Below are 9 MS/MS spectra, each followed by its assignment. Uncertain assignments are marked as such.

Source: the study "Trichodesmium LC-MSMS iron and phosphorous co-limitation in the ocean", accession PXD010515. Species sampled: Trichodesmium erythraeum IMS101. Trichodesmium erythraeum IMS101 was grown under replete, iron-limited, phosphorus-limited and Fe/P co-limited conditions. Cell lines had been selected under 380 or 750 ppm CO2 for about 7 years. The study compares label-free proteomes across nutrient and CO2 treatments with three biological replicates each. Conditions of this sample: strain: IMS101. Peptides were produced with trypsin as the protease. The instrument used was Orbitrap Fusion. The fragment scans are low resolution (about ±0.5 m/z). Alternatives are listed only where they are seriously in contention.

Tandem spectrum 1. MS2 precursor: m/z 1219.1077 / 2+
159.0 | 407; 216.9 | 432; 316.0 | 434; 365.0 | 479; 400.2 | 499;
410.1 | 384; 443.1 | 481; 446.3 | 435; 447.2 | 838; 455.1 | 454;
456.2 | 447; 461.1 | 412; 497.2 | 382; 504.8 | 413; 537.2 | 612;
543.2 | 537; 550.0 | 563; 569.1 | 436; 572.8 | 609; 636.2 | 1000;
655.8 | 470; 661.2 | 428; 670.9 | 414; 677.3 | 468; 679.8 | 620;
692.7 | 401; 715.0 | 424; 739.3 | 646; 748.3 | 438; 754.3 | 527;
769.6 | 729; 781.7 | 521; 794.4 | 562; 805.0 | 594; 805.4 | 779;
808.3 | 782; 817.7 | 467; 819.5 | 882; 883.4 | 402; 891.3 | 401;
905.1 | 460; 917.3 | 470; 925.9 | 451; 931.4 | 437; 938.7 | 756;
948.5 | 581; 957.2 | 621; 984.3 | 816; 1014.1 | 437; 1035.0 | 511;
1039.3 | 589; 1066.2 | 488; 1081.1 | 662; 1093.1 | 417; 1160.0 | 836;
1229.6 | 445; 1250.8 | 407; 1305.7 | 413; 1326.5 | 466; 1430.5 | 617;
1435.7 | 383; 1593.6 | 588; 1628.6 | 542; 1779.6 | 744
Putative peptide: no reliable match

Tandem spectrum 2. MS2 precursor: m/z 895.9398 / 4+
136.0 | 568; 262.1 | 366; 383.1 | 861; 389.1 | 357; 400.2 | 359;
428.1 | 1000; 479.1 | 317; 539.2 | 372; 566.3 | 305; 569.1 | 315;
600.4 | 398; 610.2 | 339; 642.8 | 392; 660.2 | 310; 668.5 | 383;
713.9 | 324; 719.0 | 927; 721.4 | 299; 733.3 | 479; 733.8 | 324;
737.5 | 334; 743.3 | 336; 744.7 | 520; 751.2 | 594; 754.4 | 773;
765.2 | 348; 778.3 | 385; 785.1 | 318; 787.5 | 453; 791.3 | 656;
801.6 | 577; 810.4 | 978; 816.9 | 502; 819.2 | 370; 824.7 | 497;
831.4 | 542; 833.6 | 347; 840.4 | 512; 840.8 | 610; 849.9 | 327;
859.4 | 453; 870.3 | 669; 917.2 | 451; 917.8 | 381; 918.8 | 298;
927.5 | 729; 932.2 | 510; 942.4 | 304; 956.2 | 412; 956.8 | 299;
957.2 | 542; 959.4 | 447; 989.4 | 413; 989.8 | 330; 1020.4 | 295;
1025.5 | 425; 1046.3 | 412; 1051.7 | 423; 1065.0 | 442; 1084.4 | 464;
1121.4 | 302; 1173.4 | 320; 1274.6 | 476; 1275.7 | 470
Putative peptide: unknown

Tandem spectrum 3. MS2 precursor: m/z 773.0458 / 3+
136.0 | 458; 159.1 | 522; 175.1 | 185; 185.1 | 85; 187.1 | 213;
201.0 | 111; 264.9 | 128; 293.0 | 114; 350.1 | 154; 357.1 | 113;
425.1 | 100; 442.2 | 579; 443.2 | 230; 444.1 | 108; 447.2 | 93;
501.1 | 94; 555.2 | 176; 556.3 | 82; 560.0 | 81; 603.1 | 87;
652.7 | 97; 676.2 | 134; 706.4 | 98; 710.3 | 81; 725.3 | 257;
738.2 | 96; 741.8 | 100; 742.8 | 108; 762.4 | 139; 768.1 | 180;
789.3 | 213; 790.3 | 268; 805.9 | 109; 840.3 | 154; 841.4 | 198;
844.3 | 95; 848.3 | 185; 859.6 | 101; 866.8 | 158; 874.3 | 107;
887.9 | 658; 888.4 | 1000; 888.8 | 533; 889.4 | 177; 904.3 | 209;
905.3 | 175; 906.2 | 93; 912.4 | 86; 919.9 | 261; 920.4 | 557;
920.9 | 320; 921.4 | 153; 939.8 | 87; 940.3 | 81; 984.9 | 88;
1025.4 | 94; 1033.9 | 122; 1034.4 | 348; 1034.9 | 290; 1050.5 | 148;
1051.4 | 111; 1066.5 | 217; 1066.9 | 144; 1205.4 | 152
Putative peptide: no reliable match

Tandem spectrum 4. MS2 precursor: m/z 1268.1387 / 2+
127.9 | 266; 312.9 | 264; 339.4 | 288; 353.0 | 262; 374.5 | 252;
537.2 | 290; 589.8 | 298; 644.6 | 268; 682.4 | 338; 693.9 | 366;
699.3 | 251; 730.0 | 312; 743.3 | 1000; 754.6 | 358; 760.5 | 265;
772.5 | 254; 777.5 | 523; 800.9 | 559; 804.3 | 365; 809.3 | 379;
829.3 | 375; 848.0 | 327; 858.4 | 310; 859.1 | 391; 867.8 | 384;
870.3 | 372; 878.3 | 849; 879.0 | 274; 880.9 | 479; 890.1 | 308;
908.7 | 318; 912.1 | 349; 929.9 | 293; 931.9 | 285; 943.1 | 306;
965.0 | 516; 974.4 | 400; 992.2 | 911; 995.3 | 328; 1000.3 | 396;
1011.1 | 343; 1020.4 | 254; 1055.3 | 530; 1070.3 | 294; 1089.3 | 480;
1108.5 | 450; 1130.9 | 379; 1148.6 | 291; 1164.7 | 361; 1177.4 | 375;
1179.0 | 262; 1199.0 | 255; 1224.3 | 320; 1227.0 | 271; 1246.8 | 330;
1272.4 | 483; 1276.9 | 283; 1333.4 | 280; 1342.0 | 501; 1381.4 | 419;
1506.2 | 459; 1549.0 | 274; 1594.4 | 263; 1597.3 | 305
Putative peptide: no peptide assigned

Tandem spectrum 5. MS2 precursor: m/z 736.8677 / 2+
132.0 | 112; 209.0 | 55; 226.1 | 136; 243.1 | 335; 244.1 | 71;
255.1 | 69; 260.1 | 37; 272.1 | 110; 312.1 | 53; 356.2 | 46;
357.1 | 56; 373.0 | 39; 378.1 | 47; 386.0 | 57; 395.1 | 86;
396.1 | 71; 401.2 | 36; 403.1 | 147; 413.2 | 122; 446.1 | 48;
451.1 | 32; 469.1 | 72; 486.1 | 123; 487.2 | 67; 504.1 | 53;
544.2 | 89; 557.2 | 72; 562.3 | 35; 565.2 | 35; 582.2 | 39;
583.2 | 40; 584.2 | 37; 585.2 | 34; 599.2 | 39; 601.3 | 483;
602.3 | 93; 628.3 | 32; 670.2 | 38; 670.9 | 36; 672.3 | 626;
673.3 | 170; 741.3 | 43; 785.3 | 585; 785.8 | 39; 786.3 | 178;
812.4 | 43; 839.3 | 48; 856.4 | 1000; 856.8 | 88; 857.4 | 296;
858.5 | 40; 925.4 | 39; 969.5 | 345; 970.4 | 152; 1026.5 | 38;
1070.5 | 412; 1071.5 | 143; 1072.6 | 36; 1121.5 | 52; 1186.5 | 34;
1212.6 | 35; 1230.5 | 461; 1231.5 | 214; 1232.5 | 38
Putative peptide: NQC[+57.0215]TIALAGGNTPR
Conf.: 0.90
What each peak is: 226.1 -> b(2)-NH3, 243.1 -> b(2), 255.1 -> y(2)-NH3, 272.1 -> y(2), 356.2 -> y(3)-NH3, 373.0 -> y(3), 386.0 -> b(3)-NH3, 403.1 -> b(3), 469.1 -> y(4)-H2O, 486.1 -> b(4)-H2O, 504.1 -> b(4), 544.2 -> y(5), 583.2 -> y(6)-H2O, 599.2 -> b(5)-H2O, 601.3 -> y(6), 602.3 -> y(6) isotope, 670.2 -> b(6)-H2O, 672.3 -> y(7), 673.3 -> y(7) isotope, 785.3 -> y(8), 839.3 -> y(9)-NH3, 856.4 -> y(9), 969.5 -> y(10), 970.4 -> y(10) isotope, 1070.5 -> y(11), 1071.5 -> y(11) isotope, 1212.6 -> y(12)-H2O, 1230.5 -> y(12), 1231.5 -> y(12) isotope

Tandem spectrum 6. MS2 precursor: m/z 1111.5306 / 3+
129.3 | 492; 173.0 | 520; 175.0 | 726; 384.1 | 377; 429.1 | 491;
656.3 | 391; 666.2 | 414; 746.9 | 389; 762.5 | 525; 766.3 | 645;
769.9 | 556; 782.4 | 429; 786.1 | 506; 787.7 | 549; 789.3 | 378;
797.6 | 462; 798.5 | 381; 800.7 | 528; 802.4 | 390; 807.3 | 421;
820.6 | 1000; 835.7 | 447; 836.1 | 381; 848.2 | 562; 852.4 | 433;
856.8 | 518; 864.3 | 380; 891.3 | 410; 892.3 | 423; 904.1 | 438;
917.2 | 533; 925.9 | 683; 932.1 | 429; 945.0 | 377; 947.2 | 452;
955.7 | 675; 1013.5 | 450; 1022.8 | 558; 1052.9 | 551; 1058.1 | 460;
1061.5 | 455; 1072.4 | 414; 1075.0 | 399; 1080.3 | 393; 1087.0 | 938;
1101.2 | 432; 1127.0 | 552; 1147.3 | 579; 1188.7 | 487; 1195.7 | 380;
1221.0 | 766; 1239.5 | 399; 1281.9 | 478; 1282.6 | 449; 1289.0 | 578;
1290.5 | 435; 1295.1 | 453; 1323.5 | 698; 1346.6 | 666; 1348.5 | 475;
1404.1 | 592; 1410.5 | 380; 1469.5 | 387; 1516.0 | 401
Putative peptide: not identified

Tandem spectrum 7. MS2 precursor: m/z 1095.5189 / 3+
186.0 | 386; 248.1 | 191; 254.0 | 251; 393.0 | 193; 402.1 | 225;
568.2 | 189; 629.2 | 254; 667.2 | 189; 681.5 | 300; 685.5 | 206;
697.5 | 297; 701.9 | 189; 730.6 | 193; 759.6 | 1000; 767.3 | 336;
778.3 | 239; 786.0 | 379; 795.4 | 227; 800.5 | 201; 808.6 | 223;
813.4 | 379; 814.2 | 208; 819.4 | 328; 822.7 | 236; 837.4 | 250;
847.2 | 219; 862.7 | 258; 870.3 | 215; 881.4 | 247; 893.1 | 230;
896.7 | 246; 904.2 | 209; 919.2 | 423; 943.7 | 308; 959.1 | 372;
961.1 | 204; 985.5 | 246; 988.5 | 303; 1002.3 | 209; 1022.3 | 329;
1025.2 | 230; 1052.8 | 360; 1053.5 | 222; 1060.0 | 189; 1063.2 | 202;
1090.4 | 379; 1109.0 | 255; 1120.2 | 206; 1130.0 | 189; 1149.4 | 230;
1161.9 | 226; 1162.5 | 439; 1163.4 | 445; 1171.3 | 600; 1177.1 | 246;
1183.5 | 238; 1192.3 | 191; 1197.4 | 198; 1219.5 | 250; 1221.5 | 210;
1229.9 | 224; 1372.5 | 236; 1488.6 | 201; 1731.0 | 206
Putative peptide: none found

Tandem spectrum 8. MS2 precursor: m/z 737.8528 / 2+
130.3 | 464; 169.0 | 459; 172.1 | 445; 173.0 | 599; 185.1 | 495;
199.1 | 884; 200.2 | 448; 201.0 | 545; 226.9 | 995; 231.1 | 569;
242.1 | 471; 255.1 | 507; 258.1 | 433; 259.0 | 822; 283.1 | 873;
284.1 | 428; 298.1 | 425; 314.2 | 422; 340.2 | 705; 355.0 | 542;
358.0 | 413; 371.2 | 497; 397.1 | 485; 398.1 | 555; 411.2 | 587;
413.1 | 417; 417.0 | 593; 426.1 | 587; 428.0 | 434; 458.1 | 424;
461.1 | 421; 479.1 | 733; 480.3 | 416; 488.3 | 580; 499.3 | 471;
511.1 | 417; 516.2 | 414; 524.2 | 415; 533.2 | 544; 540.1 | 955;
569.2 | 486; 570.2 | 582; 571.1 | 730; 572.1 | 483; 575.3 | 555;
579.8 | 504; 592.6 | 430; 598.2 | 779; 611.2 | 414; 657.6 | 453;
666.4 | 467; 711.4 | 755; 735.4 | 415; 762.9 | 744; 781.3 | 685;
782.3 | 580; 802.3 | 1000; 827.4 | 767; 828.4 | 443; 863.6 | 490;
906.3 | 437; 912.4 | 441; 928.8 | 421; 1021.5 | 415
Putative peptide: EEIPEIAEVESVM
Conf.: 0.30
What each peak is: 231.1 -> a(2) or y(2)-H2O, 259.0 -> b(2), 598.2 -> b(5), 711.4 -> b(6)

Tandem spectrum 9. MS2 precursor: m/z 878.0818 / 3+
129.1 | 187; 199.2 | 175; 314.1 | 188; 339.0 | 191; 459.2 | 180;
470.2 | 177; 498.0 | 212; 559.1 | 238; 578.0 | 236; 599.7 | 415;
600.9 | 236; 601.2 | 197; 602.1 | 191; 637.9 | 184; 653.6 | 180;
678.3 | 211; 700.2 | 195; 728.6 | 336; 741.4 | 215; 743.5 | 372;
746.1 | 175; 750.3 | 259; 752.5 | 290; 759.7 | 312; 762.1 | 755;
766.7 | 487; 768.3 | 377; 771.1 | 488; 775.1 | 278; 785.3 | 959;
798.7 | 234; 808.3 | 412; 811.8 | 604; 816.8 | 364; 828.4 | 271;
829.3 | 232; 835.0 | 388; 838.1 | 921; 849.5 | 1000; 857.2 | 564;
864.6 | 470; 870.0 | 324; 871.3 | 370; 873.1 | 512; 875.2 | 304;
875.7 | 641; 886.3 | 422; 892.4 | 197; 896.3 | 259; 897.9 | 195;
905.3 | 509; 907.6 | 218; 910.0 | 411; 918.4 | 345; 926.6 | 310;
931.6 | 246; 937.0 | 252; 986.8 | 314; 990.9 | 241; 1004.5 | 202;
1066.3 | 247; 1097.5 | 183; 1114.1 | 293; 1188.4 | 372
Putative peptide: not identified